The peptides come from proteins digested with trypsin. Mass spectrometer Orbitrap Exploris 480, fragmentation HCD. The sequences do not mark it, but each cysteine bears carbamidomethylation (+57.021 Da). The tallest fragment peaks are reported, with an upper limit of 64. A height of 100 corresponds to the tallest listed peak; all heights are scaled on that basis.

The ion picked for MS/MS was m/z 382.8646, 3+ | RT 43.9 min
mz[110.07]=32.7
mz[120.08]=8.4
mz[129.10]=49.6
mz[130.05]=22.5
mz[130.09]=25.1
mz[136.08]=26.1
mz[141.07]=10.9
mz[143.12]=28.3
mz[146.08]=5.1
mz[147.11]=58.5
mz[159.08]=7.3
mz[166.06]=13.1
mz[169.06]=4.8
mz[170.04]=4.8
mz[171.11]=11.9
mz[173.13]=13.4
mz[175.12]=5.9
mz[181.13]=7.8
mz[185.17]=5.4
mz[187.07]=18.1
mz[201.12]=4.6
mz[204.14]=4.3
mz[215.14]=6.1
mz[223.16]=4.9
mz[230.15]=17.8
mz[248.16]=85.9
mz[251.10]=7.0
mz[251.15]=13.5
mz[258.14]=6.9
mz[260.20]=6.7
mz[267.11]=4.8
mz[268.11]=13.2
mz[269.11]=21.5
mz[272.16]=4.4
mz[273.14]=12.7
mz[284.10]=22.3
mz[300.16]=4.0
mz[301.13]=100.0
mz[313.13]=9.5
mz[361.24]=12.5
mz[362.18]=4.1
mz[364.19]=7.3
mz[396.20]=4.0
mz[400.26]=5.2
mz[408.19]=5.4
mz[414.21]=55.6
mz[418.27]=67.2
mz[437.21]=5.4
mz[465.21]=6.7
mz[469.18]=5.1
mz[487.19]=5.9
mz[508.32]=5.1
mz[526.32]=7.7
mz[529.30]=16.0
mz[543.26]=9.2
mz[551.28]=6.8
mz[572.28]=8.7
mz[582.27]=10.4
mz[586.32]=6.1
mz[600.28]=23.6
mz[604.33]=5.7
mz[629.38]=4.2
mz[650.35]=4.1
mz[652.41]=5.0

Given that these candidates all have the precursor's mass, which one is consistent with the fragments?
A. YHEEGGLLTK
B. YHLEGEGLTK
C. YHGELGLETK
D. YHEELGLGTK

The answer is B, YHLEGEGLTK. The counts of b and y ions that match are 5 for A, 10 for B, 5 for C and 4 for D.

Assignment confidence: high, 99%
Ion assignments: immonium H 110.07, y1-H2O 129.10, y1-NH3 130.09, immonium Y 136.08, int(GL-CO) 143.12, y1 147.11, int(EG-CO) 159.08, int(EG-H2O) 169.06, int(GL) 171.11, y3 2+ 181.13, int(EG) 187.07, y4-NH3 2+ 201.12, int(LT) 215.14, int(HL-CO) 223.16, y2-H2O 230.15, y2 248.16, int(HL) 251.15, int(GLT) 272.16, a2 273.14, int(LEG) 300.16, b2 301.13, y3 361.24, b3-H2O 396.20, y4-H2O 400.26, b3 414.21, y4 418.27, int(HLEG) 437.21, y5-H2O 529.30, b4 543.26, a5 572.28, b5-H2O 582.27, y6-H2O 586.32, b5 600.28, y6 604.33